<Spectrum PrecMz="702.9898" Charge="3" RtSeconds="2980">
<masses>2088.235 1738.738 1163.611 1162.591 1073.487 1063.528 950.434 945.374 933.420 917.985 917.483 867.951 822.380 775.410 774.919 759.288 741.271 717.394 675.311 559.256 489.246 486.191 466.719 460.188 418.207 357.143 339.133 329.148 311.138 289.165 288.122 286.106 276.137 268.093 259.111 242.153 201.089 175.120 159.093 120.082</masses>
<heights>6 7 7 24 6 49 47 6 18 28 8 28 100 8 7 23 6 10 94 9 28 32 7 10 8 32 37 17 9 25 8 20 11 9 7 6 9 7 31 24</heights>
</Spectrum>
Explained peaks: {"y1": 175.120, "y2": 289.165, "y3": 418.207, "y4": 489.246, "y6": 675.311, "y7": 822.380, "y8": 950.434, "y9": 1063.528, "y10": 1162.591, "b3": 286.106, "b4": 357.143, "b5": 486.191, "b8": 759.288, "b9": 945.374, "y8-NH3": 933.420, "y8-H2O++": 466.719, "b3-H2O": 268.093, "b4-H2O": 339.133, "b8-H2O": 741.271, "a4": 329.148, "internal AE": 201.089, "internal LQ": 242.153, "internal QF": 276.137, "internal SAE": 288.122, "internal SDAW": 460.188, "imm(F)": 120.082, "imm(W)": 159.093}
First choice: [Gln->pyro-Glu]-QSSAESDAWVLQFGEAENR (confidence 99%)
Mods: cyclisation to pyroglutamate on the N-terminus; Theoretical neutral mass: 2105.9290 Da; Mass error: +8.8 ppm; Explained intensity: 83%; Neutral mass: 2105.948 Da; Residues whose order the peaks leave open: Q1-S3, S6-A8, G14-E15

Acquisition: The sample was obtained from Homo sapiens. The sample was digested using trypsin. Fragment ions were generated by HCD.